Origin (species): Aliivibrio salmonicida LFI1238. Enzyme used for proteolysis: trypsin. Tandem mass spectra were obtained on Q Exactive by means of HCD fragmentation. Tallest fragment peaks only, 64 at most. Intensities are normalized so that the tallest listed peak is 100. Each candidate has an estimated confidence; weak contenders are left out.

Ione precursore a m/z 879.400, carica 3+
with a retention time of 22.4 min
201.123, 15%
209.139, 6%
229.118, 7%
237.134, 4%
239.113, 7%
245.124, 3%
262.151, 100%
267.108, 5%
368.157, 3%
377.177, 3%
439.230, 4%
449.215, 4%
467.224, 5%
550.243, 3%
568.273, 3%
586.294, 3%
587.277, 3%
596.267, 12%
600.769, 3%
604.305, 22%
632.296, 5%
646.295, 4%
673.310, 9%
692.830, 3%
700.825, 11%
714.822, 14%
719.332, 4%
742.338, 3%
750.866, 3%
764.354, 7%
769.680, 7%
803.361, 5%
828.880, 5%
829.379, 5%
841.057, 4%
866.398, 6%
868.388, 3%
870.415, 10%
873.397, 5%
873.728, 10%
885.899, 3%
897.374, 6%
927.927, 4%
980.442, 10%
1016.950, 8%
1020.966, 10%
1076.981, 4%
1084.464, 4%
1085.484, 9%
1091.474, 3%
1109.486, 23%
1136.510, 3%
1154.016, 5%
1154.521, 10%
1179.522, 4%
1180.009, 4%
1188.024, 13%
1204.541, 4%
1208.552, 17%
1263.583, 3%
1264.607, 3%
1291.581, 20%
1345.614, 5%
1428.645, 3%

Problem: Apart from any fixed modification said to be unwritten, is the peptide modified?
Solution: No, none.

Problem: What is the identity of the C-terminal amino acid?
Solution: That is arginine (R).

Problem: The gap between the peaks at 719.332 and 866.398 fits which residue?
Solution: Gap of 147.066 observed, consistent with residue mass 147.068 for phenylalanine (F).

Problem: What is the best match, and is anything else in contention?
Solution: DLTHEWDRTHHVENFDQVDSR
Chance of being right: 0.99

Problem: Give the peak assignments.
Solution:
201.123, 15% [a2]
209.139, 6% [int(HV-CO)]
229.118, 7% [b2]
237.134, 4% [int(HV)]
239.113, 7% [int(TH)]
245.124, 3% [y2-NH3]
262.151, 100% [y2]
267.108, 5% [int(HE)]
368.157, 3% [int(THE)]
377.177, 3% [y3]
439.230, 4% [a4]
449.215, 4% [b4-H2O]
467.224, 5% [b4]
550.243, 3% [unassigned]
568.273, 3% [a5]
586.294, 3% [y5-H2O]
587.277, 3% [y5-NH3]
596.267, 12% [b5]
600.769, 3% [unassigned]
604.305, 22% [y5]
632.296, 5% [unassigned]
646.295, 4% [b10++]
673.310, 9% [y11++]
692.830, 3% [unassigned]
700.825, 11% [unassigned]
714.822, 14% [b11++]
719.332, 4% [y6]
742.338, 3% [unassigned]
750.866, 3% [unassigned]
764.354, 7% [b12++]
769.680, 7% [y18+++]
803.361, 5% [y19+++]
828.880, 5% [b13++]
829.379, 5% [b13++ isotope]
841.057, 4% [y20+++]
866.398, 6% [y7]
868.388, 3% [unassigned]
870.415, 10% [y14++]
873.397, 5% [precursor-H2O+++]
873.728, 10% [precursor-NH3+++]
885.899, 3% [b14++]
897.374, 6% [b7]
927.927, 4% [y15++]
980.442, 10% [y8]
1016.950, 8% [b16++]
1020.966, 10% [y16++]
1076.981, 4% [y17-NH3++]
1084.464, 4% [unassigned]
1085.484, 9% [y17++]
1091.474, 3% [y9-H2O]
1109.486, 23% [y9]
1136.510, 3% [b9-H2O]
1154.016, 5% [y18++]
1154.521, 10% [b9]
1179.522, 4% [unassigned]
1180.009, 4% [unassigned]
1188.024, 13% [b19++]
1204.541, 4% [y19++]
1208.552, 17% [y10]
1263.583, 3% [a10]
1264.607, 3% [unassigned]
1291.581, 20% [b10]
1345.614, 5% [y11]
1428.645, 3% [b11]